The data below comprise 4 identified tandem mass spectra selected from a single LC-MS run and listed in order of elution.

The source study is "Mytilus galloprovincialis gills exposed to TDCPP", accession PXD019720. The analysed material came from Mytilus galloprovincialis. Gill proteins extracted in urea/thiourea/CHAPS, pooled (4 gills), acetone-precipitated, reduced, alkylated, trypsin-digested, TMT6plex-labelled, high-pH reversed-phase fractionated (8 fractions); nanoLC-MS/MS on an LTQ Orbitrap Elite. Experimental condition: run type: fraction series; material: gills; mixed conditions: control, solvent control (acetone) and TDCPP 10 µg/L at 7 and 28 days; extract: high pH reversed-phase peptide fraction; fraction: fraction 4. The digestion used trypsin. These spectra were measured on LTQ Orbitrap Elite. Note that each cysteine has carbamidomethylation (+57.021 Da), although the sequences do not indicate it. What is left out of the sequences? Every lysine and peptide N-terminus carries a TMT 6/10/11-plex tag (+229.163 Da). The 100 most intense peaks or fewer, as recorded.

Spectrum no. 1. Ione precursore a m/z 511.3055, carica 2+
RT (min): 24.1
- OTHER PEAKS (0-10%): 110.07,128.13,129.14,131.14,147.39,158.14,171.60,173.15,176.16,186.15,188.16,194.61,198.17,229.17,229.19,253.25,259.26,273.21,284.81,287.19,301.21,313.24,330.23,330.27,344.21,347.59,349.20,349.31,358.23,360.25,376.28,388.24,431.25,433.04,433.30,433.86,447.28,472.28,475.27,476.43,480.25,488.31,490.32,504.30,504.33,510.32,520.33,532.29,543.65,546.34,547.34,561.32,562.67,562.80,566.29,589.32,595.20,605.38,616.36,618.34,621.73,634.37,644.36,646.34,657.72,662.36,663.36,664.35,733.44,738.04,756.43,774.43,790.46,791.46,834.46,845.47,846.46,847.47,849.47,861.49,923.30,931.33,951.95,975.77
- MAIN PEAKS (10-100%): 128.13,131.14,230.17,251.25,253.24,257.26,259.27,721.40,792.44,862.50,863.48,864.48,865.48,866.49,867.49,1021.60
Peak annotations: 376.28 is y1 +K, 433.30 is y2 +G, 490.32 is y3 +G, 547.34 is y4 +G, 634.37 is y5 +S, 721.40 is y6 +S, 301.21 is b1 +A, 388.24 is b2 +S, 475.27 is b3 +S, 532.29 is b4 +G, 589.32 is b5 +G, 646.34 is b6 +G, 616.36 is y5-H2O, 273.21 is a1, 360.25 is a2, 447.28 is a3, 504.30 is a4, 561.32 is a5, 618.34 is a6, 1021.60 is precursor, 230.17 is cleaved tag, 128.13 is reporter, 128.13 is reporter, 129.14 is reporter, 131.14 is reporter, 131.14 is reporter
Assignment: ASSGGGK - 0.90
Calculated mass: 1020.5970 Da; Precursor mass error: -0.5 ppm; Cleavages seen: 6 of 6; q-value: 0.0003; Protein match: Uncharacterized protein (MGAL_10B081893, A0A8B6C383); Organism: Mytilus galloprovincialis

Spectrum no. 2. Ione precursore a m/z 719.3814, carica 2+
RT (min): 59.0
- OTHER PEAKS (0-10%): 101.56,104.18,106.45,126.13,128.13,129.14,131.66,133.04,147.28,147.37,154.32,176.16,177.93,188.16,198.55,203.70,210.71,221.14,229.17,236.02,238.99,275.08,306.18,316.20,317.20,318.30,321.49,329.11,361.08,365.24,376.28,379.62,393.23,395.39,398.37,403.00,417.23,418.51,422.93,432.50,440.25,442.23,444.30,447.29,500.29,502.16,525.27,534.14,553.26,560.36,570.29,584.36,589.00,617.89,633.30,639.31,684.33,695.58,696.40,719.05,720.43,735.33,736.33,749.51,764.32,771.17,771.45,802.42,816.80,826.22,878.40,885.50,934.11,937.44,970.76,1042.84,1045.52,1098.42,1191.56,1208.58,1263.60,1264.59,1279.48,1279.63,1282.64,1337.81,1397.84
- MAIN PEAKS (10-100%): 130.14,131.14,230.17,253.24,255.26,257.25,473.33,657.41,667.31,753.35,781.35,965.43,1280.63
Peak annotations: 376.28 is y1 +K, 473.33 is y2 +P, 560.36 is y3 +S, 657.41 is y4 +P, 771.45 is y5 +N, 885.50 is y6 +N, 1045.52 is y7 +C, 393.23 is b1 +Y, 553.26 is b2 +C, 667.31 is b3 +N, 781.35 is b4 +N, 878.40 is b5 +P, 965.43 is b6 +S, 764.32 is b4-NH3, 365.24 is a1, 525.27 is a2, 639.31 is a3, 753.35 is a4, 937.44 is a6, 133.04 is immonium C(cam), 230.17 is cleaved tag, 126.13 is reporter, 128.13 is reporter, 129.14 is reporter, 130.14 is reporter, 131.14 is reporter
Assignment: YCNNPSPK - 0.99
Calculated mass: 1436.7488 Da; Precursor mass error: -0.4 ppm; Cleavages seen: 7 of 7; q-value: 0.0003

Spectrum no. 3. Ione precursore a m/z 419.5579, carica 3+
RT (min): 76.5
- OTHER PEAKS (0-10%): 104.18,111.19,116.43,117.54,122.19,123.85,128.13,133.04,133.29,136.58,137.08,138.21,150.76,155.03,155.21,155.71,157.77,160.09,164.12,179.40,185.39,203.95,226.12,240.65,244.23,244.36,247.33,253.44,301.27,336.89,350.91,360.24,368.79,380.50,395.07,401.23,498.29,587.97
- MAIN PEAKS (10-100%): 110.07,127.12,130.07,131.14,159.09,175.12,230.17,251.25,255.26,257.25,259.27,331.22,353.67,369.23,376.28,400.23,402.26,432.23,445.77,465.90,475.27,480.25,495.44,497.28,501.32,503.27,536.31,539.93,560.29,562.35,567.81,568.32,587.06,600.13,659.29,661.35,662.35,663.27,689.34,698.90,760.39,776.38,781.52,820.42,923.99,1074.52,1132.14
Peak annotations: 175.12 is y1 +R, 400.23 is y3 +PQ, 497.28 is y4 +P, 568.32 is y5 +A, 432.23 is b2 +SD, 503.27 is b3 +A, 689.34 is b4 +W, 760.39 is b5 +A, 480.25 is y4-NH3, 475.27 is a3, 159.09 is immonium W, 230.17 is cleaved tag, 127.12 is reporter, 128.13 is reporter, 131.14 is reporter, 160.09 is immonium W isotope, 401.23 is y3 isotope, 498.29 is y4 isotope
Assignment: SDAWAPPQR - 0.99
Calculated mass: 1255.6512 Da; Precursor mass error: +0.5 ppm; Cleavages seen: 6 of 8; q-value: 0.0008; Protein match: Uncharacterized protein (MGAL_10B070356, A0A8B6F9E0); Organism: Mytilus galloprovincialis
Likely interfering peptide: TAVCDIPPR/3 at m/z 419.90, with 369.23 is y3, 402.26 is b2, 501.32 is b3, 661.35 is b4, 776.38 is b5

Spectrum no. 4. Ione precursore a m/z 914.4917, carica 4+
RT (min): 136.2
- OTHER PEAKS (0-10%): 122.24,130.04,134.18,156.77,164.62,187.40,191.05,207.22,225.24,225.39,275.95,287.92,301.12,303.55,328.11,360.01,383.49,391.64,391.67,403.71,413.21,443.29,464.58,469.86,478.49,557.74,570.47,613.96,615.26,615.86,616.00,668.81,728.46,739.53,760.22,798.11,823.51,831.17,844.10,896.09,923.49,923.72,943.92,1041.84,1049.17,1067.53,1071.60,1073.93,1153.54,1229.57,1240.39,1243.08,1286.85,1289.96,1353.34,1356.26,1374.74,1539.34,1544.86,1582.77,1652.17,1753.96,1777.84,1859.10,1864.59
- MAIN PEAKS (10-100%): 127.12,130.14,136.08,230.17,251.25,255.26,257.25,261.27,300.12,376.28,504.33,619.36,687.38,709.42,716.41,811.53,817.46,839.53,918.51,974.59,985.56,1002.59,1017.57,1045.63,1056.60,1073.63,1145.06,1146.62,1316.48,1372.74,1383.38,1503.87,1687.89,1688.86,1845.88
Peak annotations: 376.28 is y1 +K, 504.33 is y2 +Q, 619.36 is y3 +D, 716.41 is y4 +P, 817.46 is y5 +T, 918.51 is y6 +T, 1017.57 is y7 +V, 1146.62 is y8 +E, 1503.87 is y9 +K, 443.29 is b2 +GR, 839.53 is b6, 1002.59 is b7 +Y, 1073.63 is b8 +A, 1372.74 is b11 +PSD, 1687.89 is b14 +LSD, 709.42 is b5-NH3, 985.56 is b7-NH3, 1056.60 is b8-NH3, 1067.53 is b18-H2O 2+, 811.53 is a6, 974.59 is a7, 1045.63 is a8, 300.12 is internal-PSD, 615.26 is internal-PSDLSD, 136.08 is immonium Y, 230.17 is cleaved tag, 127.12 is reporter, 130.14 is reporter, 301.12 is internal-PSD isotope
Assignment: GRPVSLYAPSDLSDYSVDKEVTTPDQK - 0.99
Calculated mass: 3653.9397 Da; Precursor mass error: -0.6 ppm; Cleavages seen: 15 of 26; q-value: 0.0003; Protein match: Echinoderm microtubule-associated protein-like 1/2 (MGAL_10B062815, A0A8B6GX62); Organism: Mytilus galloprovincialis